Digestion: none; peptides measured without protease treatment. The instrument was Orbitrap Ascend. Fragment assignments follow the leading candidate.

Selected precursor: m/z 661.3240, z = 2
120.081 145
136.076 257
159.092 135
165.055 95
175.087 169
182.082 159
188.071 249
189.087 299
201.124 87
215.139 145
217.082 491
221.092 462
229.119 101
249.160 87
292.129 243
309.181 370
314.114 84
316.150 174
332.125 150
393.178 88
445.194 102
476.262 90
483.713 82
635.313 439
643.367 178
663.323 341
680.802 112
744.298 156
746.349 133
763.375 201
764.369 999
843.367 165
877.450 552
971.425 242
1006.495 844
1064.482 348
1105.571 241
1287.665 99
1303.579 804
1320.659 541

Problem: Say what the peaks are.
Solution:
| m/z | ion |
|---|---|
| 663.32 | y5 |
| 764.37 | y6 +T |
| 877.45 | y7 +L |
| 1006.50 | y8 +E |
| 1105.57 | y9 +V |
| 217.08 | b2 +SE |
| 316.15 | b3 +V |
| 445.19 | b4 +E |
| 746.35 | b7 +LTS |
| 189.09 | a2 |
| 201.12 | int(EV-CO) |
| 215.14 | int(LT) |
| 229.12 | int(EV) |
| 159.09 | imm W |

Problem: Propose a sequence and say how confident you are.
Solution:
1) SEVELTSSQRW, high, 99%